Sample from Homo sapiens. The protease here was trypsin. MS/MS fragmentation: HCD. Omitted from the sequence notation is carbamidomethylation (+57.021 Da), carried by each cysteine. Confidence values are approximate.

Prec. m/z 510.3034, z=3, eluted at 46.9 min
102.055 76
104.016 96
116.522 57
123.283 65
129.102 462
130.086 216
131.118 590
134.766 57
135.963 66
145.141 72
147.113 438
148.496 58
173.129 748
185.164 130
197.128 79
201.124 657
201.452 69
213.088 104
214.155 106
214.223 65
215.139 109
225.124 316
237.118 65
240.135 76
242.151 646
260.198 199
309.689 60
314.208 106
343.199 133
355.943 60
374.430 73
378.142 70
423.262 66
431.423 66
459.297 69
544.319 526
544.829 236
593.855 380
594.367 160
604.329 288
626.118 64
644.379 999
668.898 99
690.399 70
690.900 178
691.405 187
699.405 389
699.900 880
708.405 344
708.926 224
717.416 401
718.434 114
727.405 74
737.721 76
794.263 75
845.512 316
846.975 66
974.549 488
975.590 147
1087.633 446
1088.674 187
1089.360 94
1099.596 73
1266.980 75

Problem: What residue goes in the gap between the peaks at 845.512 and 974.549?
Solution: gap=129.037; residue=glutamate (E); residue mass=129.043

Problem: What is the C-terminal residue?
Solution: That is lysine (K).

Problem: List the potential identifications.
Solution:
- LQTVLEKINETLK (99%)

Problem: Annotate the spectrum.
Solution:
mz,ion
102.055,imm. E
129.102,y1-18
130.086,y1-17
147.113,y1
173.129,int(TV-28)
197.128,int(TL-18)
201.124,int(TV)
214.155,a2
215.139,int(TL)
225.124,b2-17
242.151,b2
260.198,y2
314.208,int(TVL)
343.199,b3
423.262,y7^2
544.319,y9^2
593.855,y10^2
604.329,y5
644.379,y11^2
699.405,y6-18
699.900,y12-17^2
708.405,y12^2
717.416,y6
845.512,y7
974.549,y8
1087.633,y9

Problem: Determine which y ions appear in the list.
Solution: y1, y2, y5, y6, y7, y8, y9, y10, y11 and y12.

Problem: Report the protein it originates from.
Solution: Alpha-parvin (PARVA, Q9NVD7), residues 157 to 169.